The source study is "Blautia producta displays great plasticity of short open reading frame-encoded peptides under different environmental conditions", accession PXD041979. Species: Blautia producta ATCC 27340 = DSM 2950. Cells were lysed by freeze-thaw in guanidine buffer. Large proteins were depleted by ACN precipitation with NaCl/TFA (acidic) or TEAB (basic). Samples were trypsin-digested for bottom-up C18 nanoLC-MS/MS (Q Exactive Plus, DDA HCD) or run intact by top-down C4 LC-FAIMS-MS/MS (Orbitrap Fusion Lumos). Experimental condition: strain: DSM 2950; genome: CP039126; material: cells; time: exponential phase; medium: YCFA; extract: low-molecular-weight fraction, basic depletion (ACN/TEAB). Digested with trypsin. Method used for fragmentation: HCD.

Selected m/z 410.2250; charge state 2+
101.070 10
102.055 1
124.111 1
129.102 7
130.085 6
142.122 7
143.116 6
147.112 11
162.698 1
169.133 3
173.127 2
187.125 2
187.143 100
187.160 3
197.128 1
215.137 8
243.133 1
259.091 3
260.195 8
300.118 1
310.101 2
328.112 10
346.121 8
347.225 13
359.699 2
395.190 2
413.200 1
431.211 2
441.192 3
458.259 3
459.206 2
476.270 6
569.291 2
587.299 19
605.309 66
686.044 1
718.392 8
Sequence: TIEESLK
Match confidence: 0.99
Modifications: none
Formula: C35H62N8O14
Theoretical neutral mass: 818.4385 Da
Share of listed intensity explained: 85%
Cleavages seen: 6 of 6
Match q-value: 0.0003
Protein match: Exodeoxyribonuclease 7 small subunit (xseB, A0ABX6JFU4)
Position in protein: 11-17
Taxon: Blautia producta
Neutral mass: 818.435 Da
Order not shown by the fragments: none
Ion assignments:
101.070 10 unknown
102.055 1 immonium E
124.111 1 unknown
129.102 7 y1-H2O
130.085 6 y1-NH3
142.122 7 unknown
143.116 6 unknown
147.112 11 y1
162.698 1 unknown
169.133 3 unknown
173.127 2 unknown
187.125 2 unknown
187.143 100 a2
187.160 3 unknown
197.128 1 b2-H2O
215.137 8 b2
243.133 1 internal IE
259.091 3 internal EE
260.195 8 y2
300.118 1 unknown
310.101 2 unknown
328.112 10 internal EES-H2O
346.121 8 internal EES
347.225 13 y3
359.699 2 y6++
395.190 2 unknown
413.200 1 unknown
431.211 2 unknown
441.192 3 unknown
458.259 3 y4-H2O
459.206 2 internal IEES
476.270 6 y4
569.291 2 unknown
587.299 19 y5-H2O
605.309 66 y5
686.044 1 unknown
718.392 8 y6